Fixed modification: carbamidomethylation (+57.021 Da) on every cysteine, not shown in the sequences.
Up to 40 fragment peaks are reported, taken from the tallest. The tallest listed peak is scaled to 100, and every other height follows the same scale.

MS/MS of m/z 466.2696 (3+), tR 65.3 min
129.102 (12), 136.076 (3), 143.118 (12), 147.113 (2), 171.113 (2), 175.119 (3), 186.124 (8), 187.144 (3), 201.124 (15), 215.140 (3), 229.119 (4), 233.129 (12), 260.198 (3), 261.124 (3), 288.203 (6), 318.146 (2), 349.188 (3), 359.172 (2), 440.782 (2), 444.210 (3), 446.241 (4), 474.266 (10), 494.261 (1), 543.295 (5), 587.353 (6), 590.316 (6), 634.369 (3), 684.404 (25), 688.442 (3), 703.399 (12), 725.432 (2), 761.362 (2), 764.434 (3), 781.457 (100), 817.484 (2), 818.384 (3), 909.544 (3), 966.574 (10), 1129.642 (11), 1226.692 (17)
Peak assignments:
ion	m/z
y1 +R	175.12
y2 +L	288.20
y4 +GE	474.27
y5 +L	587.35
y6 +P	684.40
y7 +P	781.46
y8 +K	909.54
y9 +G	966.57
y10 +Y	1129.64
y11 +P	1226.69
b2 +GI	171.11
y7-NH3	764.43
a2	143.12
internal GK	186.12
internal PY-CO	233.13
internal PY	261.12
internal PYG	318.15
internal YGK	349.19
internal PYGK	446.24
internal PPLGE	494.26
internal PYGKP	543.30
Imm-Y	136.08
Peptide: GIPYGKPPLGELR
Match confidence: 99%
Chemical formula: C65H105N17O17
Calculated monoisotopic mass: 1395.7874 Da
Bonds covered: 10 of 12
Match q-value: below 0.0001
Order not shown by the fragments: G1-I2, G10-E11

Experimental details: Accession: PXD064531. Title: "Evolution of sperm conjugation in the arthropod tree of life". Sample details: organism: Cuerna striata; material: spermatostyles (pooled from several males); extract: SDS-PAGE gel slice, in-gel tryptic digest; fraction: gel slice 2. Digestion: trypsin. Instrument = Orbitrap Fusion Lumos.